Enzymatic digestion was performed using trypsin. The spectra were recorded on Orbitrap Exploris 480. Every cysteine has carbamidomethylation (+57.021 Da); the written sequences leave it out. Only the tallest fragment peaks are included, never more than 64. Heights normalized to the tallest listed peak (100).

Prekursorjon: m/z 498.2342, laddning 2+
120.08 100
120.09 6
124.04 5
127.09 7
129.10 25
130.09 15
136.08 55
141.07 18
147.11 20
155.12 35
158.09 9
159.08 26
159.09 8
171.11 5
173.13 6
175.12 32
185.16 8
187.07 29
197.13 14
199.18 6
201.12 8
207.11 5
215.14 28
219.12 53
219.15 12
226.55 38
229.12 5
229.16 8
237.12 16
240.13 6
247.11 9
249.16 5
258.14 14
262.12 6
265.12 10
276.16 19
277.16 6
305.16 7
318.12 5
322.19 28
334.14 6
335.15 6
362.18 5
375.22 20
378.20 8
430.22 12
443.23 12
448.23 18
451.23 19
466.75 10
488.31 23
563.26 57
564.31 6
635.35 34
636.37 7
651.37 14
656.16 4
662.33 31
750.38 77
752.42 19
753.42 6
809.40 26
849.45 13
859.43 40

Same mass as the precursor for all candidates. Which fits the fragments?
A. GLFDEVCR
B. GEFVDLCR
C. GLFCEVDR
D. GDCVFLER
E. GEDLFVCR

B.

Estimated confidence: 0.99
Peak labels: 120.08 Imm-F; 158.09 y1-NH3; 159.08 a2; 175.12 y1; 187.07 b2; 318.12 y2-NH3; 334.14 b3; 335.15 y2; 448.23 y3; 563.26 y4; 662.33 y5; 809.40 y6